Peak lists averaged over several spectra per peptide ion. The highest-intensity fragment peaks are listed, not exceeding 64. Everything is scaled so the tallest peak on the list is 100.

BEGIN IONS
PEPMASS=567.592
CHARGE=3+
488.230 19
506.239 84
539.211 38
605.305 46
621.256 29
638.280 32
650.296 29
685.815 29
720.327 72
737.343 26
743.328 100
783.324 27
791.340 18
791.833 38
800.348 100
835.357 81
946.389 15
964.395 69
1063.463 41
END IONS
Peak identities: 506.239 [y4]; 605.305 [y5 +V]; 720.327 [y6 +D]; 835.357 [y7 +D]; 964.395 [y8 +E]; 1063.463 [y9 +V]; 650.296 [y11^2+ +HV]; 685.815 [y12^2+ +A]; 743.328 [y13^2+ +D]; 800.348 [y14^2+ +N]; 539.211 [b5]; 638.280 [b6 +V]; 737.343 [b7 +V]; 488.230 [y4-18]; 946.389 [y8-18]; 791.340 [y14-18^2+]; 791.833 [y14-17^2+]; 621.256 [b6-17]
Possible sequences:
#1 TNDAHVVEDDVEETK: 0.99
Molecular formula: C69H109N19O31 | Cleavages seen: 11 of 14

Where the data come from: Species of origin: Zea mays. Fragmentation mode: CID.